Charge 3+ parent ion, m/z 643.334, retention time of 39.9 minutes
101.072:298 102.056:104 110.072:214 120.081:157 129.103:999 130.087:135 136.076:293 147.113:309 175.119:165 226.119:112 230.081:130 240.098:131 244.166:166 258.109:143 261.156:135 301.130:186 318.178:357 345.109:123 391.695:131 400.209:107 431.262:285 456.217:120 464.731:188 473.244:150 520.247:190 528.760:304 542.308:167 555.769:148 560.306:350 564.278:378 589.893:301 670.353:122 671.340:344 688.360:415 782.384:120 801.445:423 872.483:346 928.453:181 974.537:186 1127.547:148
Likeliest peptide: KIYHEQEQALQELGNK
Estimated confidence: 0.99
PTMs: none
Formula: C84H134N24O28
Monoisotopic mass: 1926.9799 Da
Share of listed intensity explained: 80%
Cleavages seen: 11 of 15
Source protein: RUN and FYVE domain-containing protein 2 (RUFY2, Q8WXA3)
Location: 499-514
Species: Homo sapiens
Marked peaks: y1 147.113, y2 261.156, y3 318.178, y4 431.262, y5 560.306, y6 688.360, y7 801.445, y8 872.483, b4 542.308, b6++ 400.209, b7 928.453, b7++ 464.731, b8++ 528.760, b9 1127.547, b9++ 564.278, y1-H2O 129.103, y1-NH3 130.087, y6-H2O 670.353, b6-NH3 782.384, b6-NH3++ 391.695, b7-NH3++ 456.217, b8-NH3++ 520.247, b9-NH3++ 555.769, int. EQ-H2O 240.098, int. EQ 258.109, int. YH 301.130, imm. Q 101.072, imm. E 102.056, imm. H 110.072, imm. Y 136.076

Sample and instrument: Organism: Homo sapiens. Protease used: trypsin. Note that fragmentation was by HCD.